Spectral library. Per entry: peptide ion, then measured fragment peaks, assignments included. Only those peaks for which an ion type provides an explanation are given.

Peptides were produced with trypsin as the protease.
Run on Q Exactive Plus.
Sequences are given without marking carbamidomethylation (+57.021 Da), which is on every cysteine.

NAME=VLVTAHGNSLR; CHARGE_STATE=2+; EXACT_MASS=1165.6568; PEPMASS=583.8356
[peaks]
[213.159,100] = b2
[855.442,85] = y8
[954.511,72] = y9
[185.165,68] = a2
[546.297,65] = y5
[683.357,64] = y6
[754.396,62] = y7
[86.097,58] = Imm-L/I
[342.181,29] = y6(2+)
[175.119,25] = y1
[110.072,14] = Imm-H
[428.224,14] = y8(2+)
[477.755,11] = y9(2+)
[201.124,9] = internal VT
[489.276,8] = y4
Certainty: 0.99